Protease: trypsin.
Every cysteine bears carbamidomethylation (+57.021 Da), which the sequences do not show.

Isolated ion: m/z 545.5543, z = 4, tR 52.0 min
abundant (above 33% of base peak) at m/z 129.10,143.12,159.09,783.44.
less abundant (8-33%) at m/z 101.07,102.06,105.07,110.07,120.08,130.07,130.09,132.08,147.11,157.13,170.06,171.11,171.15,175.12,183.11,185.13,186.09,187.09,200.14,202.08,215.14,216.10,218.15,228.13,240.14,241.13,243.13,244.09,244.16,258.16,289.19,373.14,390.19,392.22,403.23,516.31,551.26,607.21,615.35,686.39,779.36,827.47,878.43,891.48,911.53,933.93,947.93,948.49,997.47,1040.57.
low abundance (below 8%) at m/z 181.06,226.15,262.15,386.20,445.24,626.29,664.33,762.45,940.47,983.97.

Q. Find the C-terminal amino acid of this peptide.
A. Lysine, written K.

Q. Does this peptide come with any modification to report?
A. No, nothing to report.

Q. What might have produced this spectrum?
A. {"VALNEELEKIEKPAGISNPK": "99%"}

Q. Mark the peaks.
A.
mz,ion
102.06,imm(E)
129.10,y1-H2O
130.09,y1-NH3
143.12,a2
147.11,y1
171.11,b2
226.15,y2-H2O
244.16,y2
373.14,internal NEE
392.22,y8++
445.24,y4
615.35,y6
686.39,y7
783.44,y8
891.48,y16++
911.53,y9
1040.57,y10

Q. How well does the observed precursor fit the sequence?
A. We calculate m/z 545.5547, so the error is -0.7 ppm.

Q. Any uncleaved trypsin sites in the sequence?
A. Yes, 1: after K9.

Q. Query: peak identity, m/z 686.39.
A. The peak at m/z 686.39 is the ion y7, which here means the last 7 residues (AGISNPK), charge 1+.

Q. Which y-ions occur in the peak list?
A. y1, y2, y4, y6, y7, y8, y9, y10 and y16.